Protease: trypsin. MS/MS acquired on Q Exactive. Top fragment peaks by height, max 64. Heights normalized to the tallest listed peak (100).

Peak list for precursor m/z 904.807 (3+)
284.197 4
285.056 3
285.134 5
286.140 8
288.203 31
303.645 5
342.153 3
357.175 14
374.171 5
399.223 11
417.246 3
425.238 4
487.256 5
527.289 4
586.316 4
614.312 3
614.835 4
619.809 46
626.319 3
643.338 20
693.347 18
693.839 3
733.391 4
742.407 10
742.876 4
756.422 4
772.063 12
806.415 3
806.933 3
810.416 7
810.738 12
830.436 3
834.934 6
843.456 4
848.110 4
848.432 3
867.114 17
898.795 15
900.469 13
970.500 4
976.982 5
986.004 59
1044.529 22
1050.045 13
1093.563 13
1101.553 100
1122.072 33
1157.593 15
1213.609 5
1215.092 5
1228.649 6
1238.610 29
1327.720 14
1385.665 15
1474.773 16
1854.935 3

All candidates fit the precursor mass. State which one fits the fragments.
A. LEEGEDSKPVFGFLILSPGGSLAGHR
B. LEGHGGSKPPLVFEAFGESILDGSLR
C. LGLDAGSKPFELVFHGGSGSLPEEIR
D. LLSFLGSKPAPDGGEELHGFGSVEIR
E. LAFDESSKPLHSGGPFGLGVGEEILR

C
Totals of matched b and y ions: 0 for A, 2 for B, 30 for C, 2 for D and 1 for E.

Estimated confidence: 0.99
Explained peaks:
| m/z | ion |
|---|---|
| 288.203 | y2 |
| 417.246 | y3 |
| 643.338 | y5 |
| 756.422 | y6 |
| 843.456 | y7 |
| 900.469 | y8 |
| 1044.529 | y10 |
| 1101.553 | y11 |
| 1238.610 | y12 |
| 619.809 | y12++ |
| 1385.665 | y13 |
| 693.347 | y13++ |
| 742.876 | y14++ |
| 986.004 | y18++ |
| 1050.045 | y19++ |
| 1093.563 | y20++ |
| 1122.072 | y21++ |
| 1157.593 | y22++ |
| 1215.092 | y23++ |
| 284.197 | b3 |
| 399.223 | b4 |
| 527.289 | b6 |
| 614.312 | b7 |
| 742.407 | b8 |
| 1228.649 | b12 |
| 614.835 | b12++ |
| 1327.720 | b13 |
| 1474.773 | b14 |
| 806.415 | b15++ |
| 834.934 | b16++ |
| 626.319 | y5-NH3 |
| 976.982 | y18-H2O++ |
| 586.316 | a7 |
| 898.795 | precursor-H2O+++ |
| 285.134 | internal FH |
| 286.140 | internal GLD |
| 342.153 | internal FHG |
| 357.175 | internal GLDA |
| 374.171 | internal PFE |
| 487.256 | internal PFEL |
| 733.391 | internal PFELVF |